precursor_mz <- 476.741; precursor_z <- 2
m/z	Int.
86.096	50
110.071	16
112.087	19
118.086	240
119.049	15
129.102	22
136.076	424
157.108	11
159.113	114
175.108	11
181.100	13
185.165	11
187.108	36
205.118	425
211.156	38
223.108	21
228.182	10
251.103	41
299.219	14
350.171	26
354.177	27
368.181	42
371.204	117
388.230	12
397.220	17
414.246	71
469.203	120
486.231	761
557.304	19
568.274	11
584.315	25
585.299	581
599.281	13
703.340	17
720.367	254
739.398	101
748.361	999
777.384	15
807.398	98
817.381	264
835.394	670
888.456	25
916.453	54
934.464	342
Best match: RVDDVYSV
Assignment confidence: very strong
PTMs: none | Elemental formula: C41H65N11O15 | Monoisotopic mass: 951.4662 Da | Matched intensity: 84% | Bond coverage: 5 of 7 | Protein match: Carboxy-terminal domain RNA polymerase II polypeptide A small phosphatase 1 (CTDSP1, Q9GZU7) | Position in protein: 246-253 | Taxon: Homo sapiens | Stretches of unproven order: R1-D3
What each peak is: 112.087 = imm(R-NH3), 118.086 = y(1), 136.076 = imm(Y), 187.108 = y(2)-H2O, 205.118 = y(2), 223.108 = int YS-CO, 228.182 = a(2), 251.103 = int YS, 350.171 = y(3)-H2O, 354.177 = b(3)-NH3, 368.181 = y(3), 371.204 = b(3), 469.203 = b(4)-NH3, 486.231 = b(4), 557.304 = a(5), 568.274 = b(5)-NH3, 585.299 = b(5), 720.367 = a(6), 748.361 = b(6), 807.398 = a(7), 817.381 = b(7)-H2O, 835.394 = b(7)

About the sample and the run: Organism(s): Homo sapiens. Recorded for this sample: run type: fraction series; strain: SK-N-MC expressing HLA-A*02:01; material: cells; health: Ewing sarcoma; treatment: untreated; extract: HLA class I peptides (bb7.2 immunoprecipitation); fraction: 5. Undigested sample; no protease applied. The mass spectrometer was Orbitrap Fusion.